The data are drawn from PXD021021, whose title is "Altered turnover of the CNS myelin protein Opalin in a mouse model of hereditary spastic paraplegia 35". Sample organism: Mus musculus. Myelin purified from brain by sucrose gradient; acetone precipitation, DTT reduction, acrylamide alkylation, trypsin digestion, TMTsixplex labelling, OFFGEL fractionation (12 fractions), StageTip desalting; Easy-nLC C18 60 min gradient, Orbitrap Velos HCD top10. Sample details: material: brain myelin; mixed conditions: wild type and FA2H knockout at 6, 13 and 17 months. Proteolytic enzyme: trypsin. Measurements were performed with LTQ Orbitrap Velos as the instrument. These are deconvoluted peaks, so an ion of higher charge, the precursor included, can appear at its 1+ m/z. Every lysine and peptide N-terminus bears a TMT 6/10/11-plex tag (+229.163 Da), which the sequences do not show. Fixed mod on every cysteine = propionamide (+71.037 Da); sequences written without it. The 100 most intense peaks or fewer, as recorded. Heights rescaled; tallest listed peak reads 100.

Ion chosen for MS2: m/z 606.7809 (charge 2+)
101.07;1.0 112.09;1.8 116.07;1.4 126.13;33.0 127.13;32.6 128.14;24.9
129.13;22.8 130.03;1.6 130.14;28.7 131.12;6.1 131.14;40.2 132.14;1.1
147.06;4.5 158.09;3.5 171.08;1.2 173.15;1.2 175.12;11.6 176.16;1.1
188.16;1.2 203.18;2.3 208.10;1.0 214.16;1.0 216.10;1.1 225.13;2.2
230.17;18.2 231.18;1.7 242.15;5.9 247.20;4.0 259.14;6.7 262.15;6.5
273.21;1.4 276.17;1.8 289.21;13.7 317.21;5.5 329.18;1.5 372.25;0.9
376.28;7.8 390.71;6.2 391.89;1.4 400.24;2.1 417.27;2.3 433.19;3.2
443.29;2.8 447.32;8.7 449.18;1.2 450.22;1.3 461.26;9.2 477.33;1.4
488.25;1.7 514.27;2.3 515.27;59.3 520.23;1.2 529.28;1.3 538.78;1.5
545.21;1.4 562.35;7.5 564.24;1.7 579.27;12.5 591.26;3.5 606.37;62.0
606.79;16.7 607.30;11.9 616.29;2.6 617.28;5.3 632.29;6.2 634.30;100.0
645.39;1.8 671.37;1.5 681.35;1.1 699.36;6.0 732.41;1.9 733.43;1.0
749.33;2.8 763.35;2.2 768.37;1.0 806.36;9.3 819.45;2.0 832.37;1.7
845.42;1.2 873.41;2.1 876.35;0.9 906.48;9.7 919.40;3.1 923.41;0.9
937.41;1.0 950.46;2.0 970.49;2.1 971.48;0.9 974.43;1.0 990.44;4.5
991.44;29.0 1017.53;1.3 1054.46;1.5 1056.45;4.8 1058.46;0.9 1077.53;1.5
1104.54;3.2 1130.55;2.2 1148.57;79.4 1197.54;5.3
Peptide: SM[Oxidation]DPSCTR (high)
Mass error: -0.4 ppm | Explained intensity: 57% | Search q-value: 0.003 | Stretches of unproven order: P4-S5
Fragment matches:
175.12 → y1 +R
276.17 → y2 +T
450.22 → y3 +C
634.30 → y5 +PS
749.33 → y6 +D
317.21 → b1 +S
579.27 → b3 +M[Oxidation]D
763.35 → b5 +PS
937.41 → b6 +C
158.09 → y1-NH3
259.14 → y2-NH3
433.19 → y3-NH3
520.23 → y4-NH3
616.29 → y5-H2O
617.28 → y5-NH3
832.37 → y7-CH4SO
400.24 → b2-CH4SO
515.27 → b3-CH4SO
699.36 → b5-CH4SO
873.41 → b6-CH4SO
919.40 → b6-H2O
289.21 → a1
606.79 → parent++
112.09 → immonium R-NH3
230.17 → intact tag
126.13 → reporter ion
127.13 → reporter ion
128.14 → reporter ion
129.13 → reporter ion
130.14 → reporter ion
131.14 → reporter ion
132.14 → reporter ion 13C
231.18 → intact tag 13C